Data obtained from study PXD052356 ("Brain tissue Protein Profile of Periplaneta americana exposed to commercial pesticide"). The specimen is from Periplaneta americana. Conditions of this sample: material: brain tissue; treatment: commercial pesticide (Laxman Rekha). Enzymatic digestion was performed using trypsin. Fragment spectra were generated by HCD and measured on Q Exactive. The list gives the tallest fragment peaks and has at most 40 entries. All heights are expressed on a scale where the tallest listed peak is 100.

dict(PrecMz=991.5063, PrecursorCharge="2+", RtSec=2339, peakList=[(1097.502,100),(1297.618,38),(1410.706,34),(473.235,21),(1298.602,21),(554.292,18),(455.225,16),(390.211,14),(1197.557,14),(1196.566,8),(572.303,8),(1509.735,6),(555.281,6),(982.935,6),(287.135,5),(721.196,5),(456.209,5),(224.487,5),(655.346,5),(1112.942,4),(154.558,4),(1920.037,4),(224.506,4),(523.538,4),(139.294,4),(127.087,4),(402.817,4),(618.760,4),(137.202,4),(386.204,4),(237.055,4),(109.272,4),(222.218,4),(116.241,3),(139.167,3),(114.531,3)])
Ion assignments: 287.135 int(TNA); 386.204 int(VTNA); 390.211 y(3); 455.225 b(5)-H2O; 456.209 b(5)-NH3; 473.235 b(5); 554.292 b(6)-H2O; 555.281 b(6)-NH3; 572.303 b(6); 1097.502 y(9); 1196.566 y(10); 1297.618 y(11); 1410.706 y(12)
Proposed peptides:
* SVTNAVITVPAYFNDSQR (probable)
Formula: C87H136N24O29
Precursor mass error: +3.8 ppm
Matched intensity: 69%
Bonds covered: 6 of 17
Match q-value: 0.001
Protein match: Heat shock 70 kDa protein cognate 4 (A0A2P0XIF9)
Location: 138-155
Order not shown by the fragments: S1-A5, P10-D15, S16-R18